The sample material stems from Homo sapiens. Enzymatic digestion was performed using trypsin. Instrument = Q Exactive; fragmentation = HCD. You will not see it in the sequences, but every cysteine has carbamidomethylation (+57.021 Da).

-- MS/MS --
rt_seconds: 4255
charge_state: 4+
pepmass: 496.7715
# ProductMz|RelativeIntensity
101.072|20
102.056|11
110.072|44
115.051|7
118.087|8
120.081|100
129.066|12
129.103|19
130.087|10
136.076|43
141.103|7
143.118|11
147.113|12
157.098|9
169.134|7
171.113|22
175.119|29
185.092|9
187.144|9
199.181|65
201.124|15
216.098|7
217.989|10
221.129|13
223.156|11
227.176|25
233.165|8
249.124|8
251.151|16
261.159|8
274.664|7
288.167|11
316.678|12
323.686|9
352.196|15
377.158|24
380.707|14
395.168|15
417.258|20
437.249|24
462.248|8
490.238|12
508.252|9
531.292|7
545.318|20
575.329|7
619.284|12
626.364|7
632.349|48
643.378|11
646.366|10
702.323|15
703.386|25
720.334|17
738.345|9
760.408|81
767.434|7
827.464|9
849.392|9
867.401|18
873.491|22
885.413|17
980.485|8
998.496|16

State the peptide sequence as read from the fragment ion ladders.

The precursor m/z of 496.7715 at charge 4+ translates to a neutral mass of 1983.057 Da.

From the C-terminus, the y series, with water plus one proton (19.018) as its origin:
y1 175.119: +156.101 = R
y 417.258: +242.139 = possibly E + L/I, or K + N
y 545.318: +128.060 = Q
y 632.349: +87.031 = S
y 703.386: +71.037 = A
y 760.408: +57.022 = G
y 873.491: +113.083 = L/I
Whole peptide (MH+) minus the last y ion: 1110.57 = a gap of unknown composition

Series: b; read from: N-terminus; start: a proton (1.007):
b 395.168: +394.161 = a gap of unknown composition
b 508.252: +113.084 = L/I
b 738.345: +230.093 = possibly E + T, or M + V
b 885.413: +147.068 = F
b 998.496: +113.083 = L/I

Given the precursor mass, the b ion at 998.496 and the y ion at 873.491 break bonds that are 113.08 apart: L/I

Result: <394.161>L<230.093>FLLLGASQ<242.139>R, incomplete where a mass is shown. Mass does not tell L from I, so L stands for either.

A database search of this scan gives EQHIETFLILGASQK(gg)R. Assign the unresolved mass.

Gap 394.161 -> EQH (394.160)
Gap 230.093 -> ET (230.090)
Gap 242.139 -> K(gg) (242.138)
Whole peptide: calculated 1983.054 Da, measured 1983.057.

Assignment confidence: 99%
Assignments:
  101.072 Imm-Q
  102.056 a1
  110.072 Imm-H
  120.081 Imm-F
  129.066 int(GA)
  143.118 int(LG-CO)
  171.113 int(LG)
  175.119 y1
  199.181 int(LI-CO)
  216.098 int(SQ)
  221.129 int(TF-CO)
  223.156 int(HI-CO)
  227.176 int(LI)
  233.165 int(FL-CO)
  249.124 int(TF)
  251.151 int(HI)
  261.159 int(FL)
  316.678 y4²⁺
  352.196 y5²⁺
  377.158 b3-H2O
  380.707 y6²⁺
  395.168 b3
  417.258 y2
  437.249 y7²⁺
  490.238 b4-H2O
  508.252 b4
  545.318 y3
  619.284 b5-H2O
  632.349 y4
  703.386 y5
  720.334 b6-H2O
  738.345 b6
  760.408 y6
  867.401 b7-H2O
  873.491 y7
  885.413 b7
  980.485 b8-H2O
  998.496 b8